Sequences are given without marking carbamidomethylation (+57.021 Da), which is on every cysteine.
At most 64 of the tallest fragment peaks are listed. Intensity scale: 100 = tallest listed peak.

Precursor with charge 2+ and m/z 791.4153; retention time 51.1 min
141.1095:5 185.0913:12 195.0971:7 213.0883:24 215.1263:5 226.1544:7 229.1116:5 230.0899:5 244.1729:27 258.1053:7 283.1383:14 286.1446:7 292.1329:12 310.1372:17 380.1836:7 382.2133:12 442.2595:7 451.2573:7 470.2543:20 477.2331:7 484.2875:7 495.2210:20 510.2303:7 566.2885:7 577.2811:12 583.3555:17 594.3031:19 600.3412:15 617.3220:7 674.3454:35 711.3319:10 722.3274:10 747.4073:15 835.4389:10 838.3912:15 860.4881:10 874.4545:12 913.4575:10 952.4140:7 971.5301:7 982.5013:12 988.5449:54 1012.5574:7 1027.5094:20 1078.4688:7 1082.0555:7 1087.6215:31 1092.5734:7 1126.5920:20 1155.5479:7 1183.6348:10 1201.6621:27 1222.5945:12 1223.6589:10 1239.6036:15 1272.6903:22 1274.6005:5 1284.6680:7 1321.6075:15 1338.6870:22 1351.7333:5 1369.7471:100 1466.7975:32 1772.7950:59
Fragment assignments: a2 (185.0913); b2 (213.0883); y2-H2O (226.1544); internal PAN (283.1383); b3-H2O (292.1329); b3 (310.1372); b5 (495.2210); y5 (600.3412); y6 (747.4073); b8 (835.4389); y7 (860.4881); y8-NH3 (971.5301); b9 (982.5013); y8 (988.5449); y9 (1087.6215); y10-H2O (1183.6348); y10 (1201.6621); b11-NH3 (1222.5945); b11 (1239.6036); y11 (1272.6903); b12 (1338.6870); y12-H2O (1351.7333); y12 (1369.7471); y13 (1466.7975)
Sequence: DPPANVQLFQEVPK
Reliability: very strong, 99%
Modifications: none | Calculated monoisotopic mass: 1580.8199 Da | Error: -2.4 ppm | Explained intensity: 51% | Bond coverage: 11 of 13 | Neutral mass: 1580.816 Da | Residues whose order the peaks leave open: Q10-E11, P13-K14

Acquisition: Enzymatic digestion was performed using trypsin.